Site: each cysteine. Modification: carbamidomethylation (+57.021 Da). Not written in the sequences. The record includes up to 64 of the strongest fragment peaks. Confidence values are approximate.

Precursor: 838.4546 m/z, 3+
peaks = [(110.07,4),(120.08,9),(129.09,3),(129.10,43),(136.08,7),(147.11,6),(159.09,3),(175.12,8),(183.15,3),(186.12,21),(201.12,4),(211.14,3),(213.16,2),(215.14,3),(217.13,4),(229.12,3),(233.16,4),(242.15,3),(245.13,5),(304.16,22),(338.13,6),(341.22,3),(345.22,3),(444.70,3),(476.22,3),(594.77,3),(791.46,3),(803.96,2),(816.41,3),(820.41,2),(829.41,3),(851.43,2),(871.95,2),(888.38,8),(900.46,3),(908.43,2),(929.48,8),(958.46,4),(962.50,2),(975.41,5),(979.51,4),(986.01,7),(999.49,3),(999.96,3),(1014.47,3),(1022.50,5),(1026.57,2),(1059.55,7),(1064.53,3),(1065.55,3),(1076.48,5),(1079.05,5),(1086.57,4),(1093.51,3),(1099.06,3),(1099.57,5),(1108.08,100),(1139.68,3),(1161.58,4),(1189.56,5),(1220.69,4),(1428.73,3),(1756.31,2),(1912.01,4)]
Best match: LGKPFLNISRVVLTSPWEGDER
Confidence in the match: 99%
Modified residues: none | Elemental formula: C114H181N31O33 | Mass error: -0.7 ppm | Intensity explained: 57% | Bonds covered: 11 of 21 | Precursor neutral mass: 2512.342 Da
Explained peaks:
m/z 120.08: imm. F
m/z 159.09: imm. W
m/z 175.12: y1
m/z 186.12: int. GK
m/z 201.12: int. IS
m/z 213.16: int. VL
m/z 215.14: int. LT
m/z 217.13: int. PF-CO
m/z 245.13: int. PF
m/z 304.16: y2
m/z 444.70: y7(2+)
m/z 476.22: y4
m/z 888.38: y7
m/z 929.48: y16(2+)
m/z 975.41: y8
m/z 986.01: y17(2+)
m/z 1059.55: y18(2+)
m/z 1076.48: y9
m/z 1099.06: y19-H2O(2+)
m/z 1099.57: y19-NH3(2+)
m/z 1108.08: y19(2+)
m/z 1189.56: y10

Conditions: Conditions of this sample: run type: standard. Fragment ions were generated by HCD. Origin: chemical peptide synthesis.